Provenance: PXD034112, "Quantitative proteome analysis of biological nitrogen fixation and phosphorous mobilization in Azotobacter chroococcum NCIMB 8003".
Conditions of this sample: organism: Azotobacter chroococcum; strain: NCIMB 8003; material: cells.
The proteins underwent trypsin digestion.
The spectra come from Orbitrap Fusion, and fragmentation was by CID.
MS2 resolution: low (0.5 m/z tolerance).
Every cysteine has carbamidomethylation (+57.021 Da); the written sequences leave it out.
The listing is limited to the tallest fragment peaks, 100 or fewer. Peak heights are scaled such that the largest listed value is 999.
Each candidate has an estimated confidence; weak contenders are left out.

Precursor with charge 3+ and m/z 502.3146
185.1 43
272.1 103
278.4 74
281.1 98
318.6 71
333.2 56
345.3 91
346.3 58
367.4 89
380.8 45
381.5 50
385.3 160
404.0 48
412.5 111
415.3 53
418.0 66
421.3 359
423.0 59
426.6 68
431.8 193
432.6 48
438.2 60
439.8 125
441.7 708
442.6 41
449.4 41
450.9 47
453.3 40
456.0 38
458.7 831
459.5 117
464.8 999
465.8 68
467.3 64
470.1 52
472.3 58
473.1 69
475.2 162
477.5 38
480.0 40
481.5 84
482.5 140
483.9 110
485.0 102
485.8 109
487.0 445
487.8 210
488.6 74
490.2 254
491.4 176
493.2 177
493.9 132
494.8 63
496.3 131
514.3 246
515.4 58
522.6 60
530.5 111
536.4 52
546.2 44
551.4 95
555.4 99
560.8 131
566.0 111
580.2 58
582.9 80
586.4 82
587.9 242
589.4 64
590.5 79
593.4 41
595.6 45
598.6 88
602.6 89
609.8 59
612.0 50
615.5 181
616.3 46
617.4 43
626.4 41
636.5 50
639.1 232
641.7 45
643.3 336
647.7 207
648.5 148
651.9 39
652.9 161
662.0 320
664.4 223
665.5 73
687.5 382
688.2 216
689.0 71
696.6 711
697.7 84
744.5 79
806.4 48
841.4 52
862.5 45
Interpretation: IPVKIIPTEELPR
Certainty: 99%
PTMs: none
Calculated monoisotopic mass: 1503.9025 Da
Error: +12.9 ppm
Matched intensity: 29%
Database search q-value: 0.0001
Measured neutral mass: 1503.922 Da
Residues the ladder does not order: P2-V3, K4-I5, P7-T8, P12-R13
Fragment annotation:
mz,ion
272.1,y2
385.3,y3
514.3,y4
643.3,y5
841.4,y7
421.3,y7(2+)
598.6,y10(2+)
696.6,y12(2+)
464.8,y12(3+)
551.4,b5
664.4,b6
862.5,b8
431.8,b8(2+)
560.8,b10(2+)
515.4,y4 isotope
665.5,b6 isotope